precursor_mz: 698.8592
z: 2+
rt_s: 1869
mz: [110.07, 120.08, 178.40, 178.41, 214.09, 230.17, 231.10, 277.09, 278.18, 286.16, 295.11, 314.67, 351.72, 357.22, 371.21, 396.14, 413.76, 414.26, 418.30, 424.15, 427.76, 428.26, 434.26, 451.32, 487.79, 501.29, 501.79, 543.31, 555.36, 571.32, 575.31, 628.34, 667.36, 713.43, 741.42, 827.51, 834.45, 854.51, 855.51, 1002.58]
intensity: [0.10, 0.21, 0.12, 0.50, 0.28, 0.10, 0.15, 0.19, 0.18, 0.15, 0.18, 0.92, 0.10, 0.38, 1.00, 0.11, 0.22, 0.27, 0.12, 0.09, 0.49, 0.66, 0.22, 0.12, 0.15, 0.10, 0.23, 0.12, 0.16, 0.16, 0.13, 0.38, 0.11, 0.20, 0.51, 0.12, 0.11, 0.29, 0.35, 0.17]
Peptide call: (tmtpro)-EHGLIFM(ox)ET
How sure: high
Modified residues: a TMTpro tag on the N-terminus and oxidation on M7; Monoisotopic mass: 1395.7029 Da; Share of listed intensity explained: 40%; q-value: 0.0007; Order not shown by the fragments: M7-T9
Assigned peaks: b4++ = 371.21, b4 = 741.42, b5++ = 427.76, b3 = 628.34, b5 = 854.51, b1 = 434.26, immonium F = 120.08, a4 = 713.43, b2 = 571.32, y2-H2O = 231.10, y3 = 396.14, immonium H = 110.07, b6++ = 501.29, int FM(ox)E = 424.15

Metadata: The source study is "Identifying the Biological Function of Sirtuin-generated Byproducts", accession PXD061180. The origin of the sample is Homo sapiens. Recorded for this sample: strain: HCT116; material: cell lysate; extract: soluble fraction after 48-58 °C heat gradient; multiplexed treatments: water control, O-acetyl-ADP-ribose, ADP-ribose, nicotinamide, NAD, AMP (1 mM each). The proteins were cleaved with trypsin. Acquisition: HCD on Orbitrap Fusion Lumos.